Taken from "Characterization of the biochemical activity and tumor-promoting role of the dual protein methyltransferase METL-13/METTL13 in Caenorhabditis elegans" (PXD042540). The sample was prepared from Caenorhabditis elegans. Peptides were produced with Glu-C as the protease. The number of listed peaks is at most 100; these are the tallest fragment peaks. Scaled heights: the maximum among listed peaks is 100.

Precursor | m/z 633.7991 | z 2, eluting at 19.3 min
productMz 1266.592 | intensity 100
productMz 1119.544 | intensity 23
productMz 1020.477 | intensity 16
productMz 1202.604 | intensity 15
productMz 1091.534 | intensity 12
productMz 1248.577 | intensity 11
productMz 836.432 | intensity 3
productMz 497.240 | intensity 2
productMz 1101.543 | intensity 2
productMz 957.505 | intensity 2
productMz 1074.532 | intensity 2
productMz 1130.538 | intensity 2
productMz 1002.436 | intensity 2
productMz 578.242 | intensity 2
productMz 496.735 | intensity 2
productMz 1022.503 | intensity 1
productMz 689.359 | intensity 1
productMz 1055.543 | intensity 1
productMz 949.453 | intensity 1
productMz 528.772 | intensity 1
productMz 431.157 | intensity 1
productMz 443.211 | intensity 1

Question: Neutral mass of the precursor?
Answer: Subtract 1.00728 from the m/z and multiply the result by 2: 1265.584 Da.

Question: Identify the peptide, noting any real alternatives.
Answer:
- M[Oxidation]PWFKGWAVE, probability 99%

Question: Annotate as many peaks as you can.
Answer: 1266.592 [precursor]; 1119.544 [b_9]; 1020.477 [b_8]; 836.432 [y_7]; 1101.543 [b_9-H2O]; 578.242 [b_4]; 1022.503 [y_8]; 689.359 [y_6]; 1055.543 [b_9-CH4SO]; 949.453 [b_7]

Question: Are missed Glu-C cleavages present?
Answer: None.

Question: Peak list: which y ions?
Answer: y6, y7 and y8.

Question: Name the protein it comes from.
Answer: Elongation factor 1-alpha (eef-1A.1, P53013), residues 208 to 217.

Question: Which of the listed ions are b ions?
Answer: b4, b7, b8 and b9.